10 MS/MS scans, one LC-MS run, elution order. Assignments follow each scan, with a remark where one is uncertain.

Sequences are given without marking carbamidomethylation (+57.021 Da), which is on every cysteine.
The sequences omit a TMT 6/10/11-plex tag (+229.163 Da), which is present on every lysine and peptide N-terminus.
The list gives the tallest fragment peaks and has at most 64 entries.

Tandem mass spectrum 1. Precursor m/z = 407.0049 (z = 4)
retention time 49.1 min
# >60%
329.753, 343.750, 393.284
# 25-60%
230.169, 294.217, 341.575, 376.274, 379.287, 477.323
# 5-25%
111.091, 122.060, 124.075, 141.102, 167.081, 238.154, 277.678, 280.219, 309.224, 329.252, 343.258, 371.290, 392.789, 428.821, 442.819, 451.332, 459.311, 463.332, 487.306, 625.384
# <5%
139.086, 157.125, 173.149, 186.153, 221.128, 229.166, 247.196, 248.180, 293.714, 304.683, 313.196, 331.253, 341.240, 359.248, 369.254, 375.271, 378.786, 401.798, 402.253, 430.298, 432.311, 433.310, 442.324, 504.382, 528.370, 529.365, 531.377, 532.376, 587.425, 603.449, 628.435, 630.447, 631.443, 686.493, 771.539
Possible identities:
1. KVVVS(+79.97)PTK - firm, 98%
Calculated mass: 1623.9933 Da | Bond coverage: 6 of 7 | Measured neutral mass: 1623.990 Da
Labelled peaks: intact tag (230.169), b1(2+) (294.217), b2(2+) (343.750), y1-17 (359.248), y1 (376.274), b3(2+) (393.284), b4(2+) (442.819), y2-18 (459.311), y2 (477.323), b1 (587.425), b2 (686.493)

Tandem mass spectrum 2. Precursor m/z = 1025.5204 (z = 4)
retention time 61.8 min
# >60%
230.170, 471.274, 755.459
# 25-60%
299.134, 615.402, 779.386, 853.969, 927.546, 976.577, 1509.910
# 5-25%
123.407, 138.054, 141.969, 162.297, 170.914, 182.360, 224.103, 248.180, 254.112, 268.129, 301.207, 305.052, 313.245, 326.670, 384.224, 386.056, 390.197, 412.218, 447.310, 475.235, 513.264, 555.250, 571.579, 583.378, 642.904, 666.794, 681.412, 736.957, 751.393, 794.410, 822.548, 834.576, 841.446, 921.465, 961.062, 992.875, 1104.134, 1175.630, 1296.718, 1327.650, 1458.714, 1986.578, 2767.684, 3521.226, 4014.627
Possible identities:
1. ATS(+79.97)PLCTSTASM(+15.99)VSSSPSTPSNIPQKPSQPAAK - fair, 80%
2. AT(+79.97)SPLCTSTASM(+15.99)VSSSPSTPSNIPQKPSQPAAK - speculative, 10%
Measured neutral mass: 4098.052 Da
Labelled peaks, assuming the first: intact tag (230.170), int PSN (299.134), b1 (301.207), int PSNI (412.218), y2 (447.310), b3-98 (471.274), int PQK (583.378), y4 (615.402), y8(2+) (642.904), b5-98 (681.412), a5 (751.393), y10(2+) (755.459), b5 (779.386), b6-98 (841.446), y7 (927.546), y14(2+) (961.062), y10 (1509.910)

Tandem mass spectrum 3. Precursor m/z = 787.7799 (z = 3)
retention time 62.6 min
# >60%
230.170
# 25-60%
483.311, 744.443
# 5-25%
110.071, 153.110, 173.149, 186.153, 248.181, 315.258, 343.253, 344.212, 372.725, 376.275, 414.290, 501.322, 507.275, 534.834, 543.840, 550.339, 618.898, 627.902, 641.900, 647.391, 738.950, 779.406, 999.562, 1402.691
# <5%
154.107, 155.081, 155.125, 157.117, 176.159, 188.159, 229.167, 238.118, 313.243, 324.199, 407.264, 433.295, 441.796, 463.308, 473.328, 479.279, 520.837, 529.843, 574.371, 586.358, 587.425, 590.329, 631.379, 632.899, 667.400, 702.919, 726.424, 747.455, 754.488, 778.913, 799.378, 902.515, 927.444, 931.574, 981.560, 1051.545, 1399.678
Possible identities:
1. LAS(+79.97)PMKPVPGTPPSSK - good, 95%
Calculated mass: 2360.3147 Da | Bond coverage: 9 of 15 | Measured neutral mass: 2360.318 Da
Labelled peaks: intact tag (230.170), a1 (315.258), y4(2+) (324.199), b1 (343.253), y5(2+) (372.725), y1 (376.275), b2 (414.290), y2 (463.308), b3-98 (483.311), b6-98(2+) (534.834), y3 (550.339), int PMK (586.358), b8-98(2+) (632.899), y4 (647.391), y5 (744.443), y7 (902.515), y8-18 (981.560), y8 (999.562)

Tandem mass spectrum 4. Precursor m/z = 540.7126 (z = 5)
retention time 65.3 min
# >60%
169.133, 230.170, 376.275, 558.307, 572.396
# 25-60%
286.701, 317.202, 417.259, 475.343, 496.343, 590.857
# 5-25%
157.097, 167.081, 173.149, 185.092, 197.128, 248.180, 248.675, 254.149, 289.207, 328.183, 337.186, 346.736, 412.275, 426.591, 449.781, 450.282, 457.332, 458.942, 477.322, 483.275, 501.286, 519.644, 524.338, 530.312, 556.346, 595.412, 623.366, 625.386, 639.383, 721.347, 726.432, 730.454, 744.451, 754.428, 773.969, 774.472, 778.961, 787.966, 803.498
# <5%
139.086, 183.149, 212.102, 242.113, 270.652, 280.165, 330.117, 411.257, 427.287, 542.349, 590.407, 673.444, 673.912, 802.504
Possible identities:
1. SPSGPVKS(+79.97)PPLSPVGTTPVK - firm, 99%
Calculated mass: 2698.5279 Da | Bond coverage: 9 of 19 | Measured neutral mass: 2698.527 Da
Labelled peaks: int VG (157.097), int PS-18 (167.081), int PV-28 (169.133), int PS (185.092), int PV (197.128), intact tag (230.170), int PSG (242.113), int GPV (254.149), y3(2+) (286.701), a1 (289.207), b1 (317.202), y1 (376.275), y2-18 (457.332), y2 (475.343), b3-18 (483.275), b3 (501.286), a4 (530.312), b7(2+) (556.346), b4 (558.307), y3 (572.396), b8-98(2+) (590.857), b9-98(2+) (639.383), y4 (673.444), a6 (726.432), b11-98(2+) (744.451), b6 (754.428), b12-98(2+) (787.966)

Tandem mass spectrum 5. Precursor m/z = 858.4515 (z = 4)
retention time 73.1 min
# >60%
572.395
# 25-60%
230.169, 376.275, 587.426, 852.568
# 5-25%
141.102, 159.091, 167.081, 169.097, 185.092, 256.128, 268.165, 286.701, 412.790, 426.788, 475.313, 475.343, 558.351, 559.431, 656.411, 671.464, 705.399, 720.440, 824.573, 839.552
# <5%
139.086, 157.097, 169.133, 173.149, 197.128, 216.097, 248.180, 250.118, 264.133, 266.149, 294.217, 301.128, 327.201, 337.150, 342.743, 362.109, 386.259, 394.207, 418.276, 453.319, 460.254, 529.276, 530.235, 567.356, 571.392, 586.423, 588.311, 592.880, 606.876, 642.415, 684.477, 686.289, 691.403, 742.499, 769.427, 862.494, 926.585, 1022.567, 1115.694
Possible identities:
1. KPPAPPS(+79.97)PVQSQS(+79.97)PSTNWSPAVPVK - fair, 65%
2. KPPAPPS(+79.97)PVQSQSPS(+79.97)TNWSPAVPVK - speculative, 15%
3. KPPAPPS(+79.97)PVQSQSPST(+79.97)NWSPAVPVK - speculative, 10%
4. KPPAPPS(+79.97)PVQS(+79.97)QSPSTNWSPAVPVK - speculative, 5%
Measured neutral mass: 3429.777 Da
Labelled peaks, assuming the first: int PA-28 (141.102), int PS-28 (157.097), imm W (159.091), int PS-18 (167.081), int PA (169.097), int PV-28 (169.133), int PS (185.092), int PV (197.128), int QS (216.097), intact tag (230.169), int SPA (256.128), int PPA (266.149), int PAV (268.165), y3(2+) (286.701), b1(2+) (294.217), int NW (301.128), b2(2+) (342.743), int PPS(+79.97) (362.109), y1 (376.275), b4-17(2+) (418.276), b4(2+) (426.788), int PPAPP (460.254), b5(2+) (475.313), y2 (475.343), b7-98(2+) (558.351), a1 (559.431), y3 (572.395), b1 (587.426), b8-98(2+) (606.876), b9-98(2+) (656.411), y4 (671.464), b2 (684.477), int PPS(+79.97)PVQ (686.289), b9(2+) (705.399), b10-98(2+) (720.440), y5 (742.499), b10(2+) (769.427), a4 (824.573), y6 (839.552), b4 (852.568), y7 (926.585), b7-98 (1115.694)

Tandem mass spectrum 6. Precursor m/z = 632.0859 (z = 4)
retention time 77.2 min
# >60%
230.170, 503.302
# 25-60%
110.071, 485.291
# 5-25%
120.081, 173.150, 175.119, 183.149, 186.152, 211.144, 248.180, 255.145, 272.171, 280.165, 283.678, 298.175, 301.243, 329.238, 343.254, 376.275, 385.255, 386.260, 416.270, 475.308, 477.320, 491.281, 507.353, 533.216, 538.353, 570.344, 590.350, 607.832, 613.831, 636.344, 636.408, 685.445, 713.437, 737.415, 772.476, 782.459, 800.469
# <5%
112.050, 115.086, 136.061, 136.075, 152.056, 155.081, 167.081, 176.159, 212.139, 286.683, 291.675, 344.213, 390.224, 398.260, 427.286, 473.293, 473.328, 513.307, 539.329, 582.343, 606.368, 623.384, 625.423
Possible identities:
1. TPGPRPPRS(+79.97)TLRM(+15.99)M(+15.99)ETK - speculative, 25%
2. TPGPRPPRST(+79.97)LRM(+15.99)M(+15.99)ETK - speculative, 15%
3. NFDY(+79.97)TARSWTGKSPK - speculative, 5%
Measured neutral mass: 2524.314 Da
Labelled peaks, assuming the first: intact tag (230.170), y1 (376.275), y2 (477.320), b3 (485.291), b4 (582.343), y3 (606.368)

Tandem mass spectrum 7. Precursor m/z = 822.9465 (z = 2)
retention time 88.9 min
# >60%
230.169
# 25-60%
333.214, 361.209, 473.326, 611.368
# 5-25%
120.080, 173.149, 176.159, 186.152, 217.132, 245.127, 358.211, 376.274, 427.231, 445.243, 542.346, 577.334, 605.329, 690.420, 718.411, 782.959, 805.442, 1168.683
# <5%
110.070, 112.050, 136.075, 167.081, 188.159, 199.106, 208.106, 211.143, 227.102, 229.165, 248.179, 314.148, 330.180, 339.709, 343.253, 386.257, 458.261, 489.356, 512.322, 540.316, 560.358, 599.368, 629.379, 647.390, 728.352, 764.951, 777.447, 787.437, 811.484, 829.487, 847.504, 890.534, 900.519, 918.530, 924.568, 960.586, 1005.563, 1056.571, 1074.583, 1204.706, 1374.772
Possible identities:
1. MPFLSISS(+79.97)PK - good, 85%
2. MPFLSIS(+79.97)SPK - speculative, 10%
Calculated mass: 1643.8764 Da | Bond coverage: 9 of 9 | Measured neutral mass: 1643.878 Da
Labelled peaks, assuming the first: imm F (120.080), int PF-28 (217.132), intact tag (230.169), int PF (245.127), a1 (333.214), int PFL (358.211), b1 (361.209), y1 (376.274), int PFLS (445.243), b2 (458.261), y2 (473.326), y3-98 (542.346), a3 (577.334), b3 (605.329), y4-98 (629.379), a4 (690.420), b4 (718.411), a5 (777.447), b5-18 (787.437), b5 (805.442), y6-98 (829.487), a6 (890.534), b6-18 (900.519), b6 (918.530), b7 (1005.563), b8-98 (1074.583)

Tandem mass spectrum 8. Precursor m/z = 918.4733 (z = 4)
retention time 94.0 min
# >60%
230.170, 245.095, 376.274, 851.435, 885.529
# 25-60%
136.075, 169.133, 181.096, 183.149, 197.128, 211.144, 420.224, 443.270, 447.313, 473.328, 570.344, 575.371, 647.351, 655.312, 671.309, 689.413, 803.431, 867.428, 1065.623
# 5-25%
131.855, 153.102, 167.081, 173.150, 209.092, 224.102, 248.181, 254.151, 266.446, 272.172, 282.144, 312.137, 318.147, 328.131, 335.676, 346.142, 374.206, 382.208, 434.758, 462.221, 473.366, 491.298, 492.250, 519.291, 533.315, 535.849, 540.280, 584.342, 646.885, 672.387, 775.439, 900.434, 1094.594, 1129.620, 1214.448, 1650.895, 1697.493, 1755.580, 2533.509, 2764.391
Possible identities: no confident match
Measured neutral mass: 3669.864 Da

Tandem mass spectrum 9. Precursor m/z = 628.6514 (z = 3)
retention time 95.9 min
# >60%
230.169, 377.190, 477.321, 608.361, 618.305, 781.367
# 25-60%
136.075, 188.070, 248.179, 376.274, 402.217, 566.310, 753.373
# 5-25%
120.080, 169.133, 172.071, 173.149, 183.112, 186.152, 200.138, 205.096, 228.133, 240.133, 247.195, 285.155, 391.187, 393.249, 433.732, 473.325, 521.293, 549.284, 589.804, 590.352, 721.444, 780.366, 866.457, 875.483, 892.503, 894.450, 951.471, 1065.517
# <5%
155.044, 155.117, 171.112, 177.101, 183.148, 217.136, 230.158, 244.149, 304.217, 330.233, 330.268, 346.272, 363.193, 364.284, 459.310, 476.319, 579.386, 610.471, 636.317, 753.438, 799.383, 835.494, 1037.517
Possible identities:
1. GDFS(+79.97)YIGNLMTK - firm, 99%
Calculated mass: 1882.9306 Da | Bond coverage: 9 of 11 | Measured neutral mass: 1882.932 Da
Labelled peaks: imm F (120.080), imm Y (136.075), int IG (171.112), int GN (172.071), int NL-28 (200.138), int NL (228.133), y2-18(2+) (230.158), intact tag (230.169), int IGN (285.155), y1 (376.274), b2 (402.217), y2-18 (459.310), y2 (477.321), a3 (521.293), b3 (549.284), y3-18 (590.352), y3 (608.361), b4-98 (618.305), y4 (721.444), b5-98 (781.367), y11(2+) (799.383), y5 (835.494), y6-17 (875.483), y6 (892.503), b6-98 (894.450), b7-98 (951.471), b8-98 (1065.517)

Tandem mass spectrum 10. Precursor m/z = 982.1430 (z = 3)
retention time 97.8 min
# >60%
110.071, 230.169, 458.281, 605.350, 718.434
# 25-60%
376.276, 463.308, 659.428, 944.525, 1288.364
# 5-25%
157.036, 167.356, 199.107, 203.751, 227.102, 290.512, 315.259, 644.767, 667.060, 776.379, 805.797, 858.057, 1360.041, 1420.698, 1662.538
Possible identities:
1. LDFLPEMMVDHCSLNSS(+79.97)PVSK - fair, 65%
2. LDFLPEMMVDHCSLNS(+79.97)SPVSK - speculative, 15%
3. LDFLPEMMVDHCS(+79.97)LNSSPVSK - speculative, 10%
Measured neutral mass: 2943.407 Da
Labelled peaks, assuming the first: imm H (110.071), int PE-28 (199.107), int PE (227.102), intact tag (230.169), a1 (315.259), y1 (376.276), b2 (458.281), y2 (463.308), b3 (605.350), y4 (659.428), b4 (718.434), b6 (944.525), b10 (1420.698)

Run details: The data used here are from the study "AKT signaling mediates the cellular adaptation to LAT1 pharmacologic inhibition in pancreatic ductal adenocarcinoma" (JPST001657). The sample analysed here came from Homo sapiens. Proteins were digested with trypsin. Instrument = Q Exactive.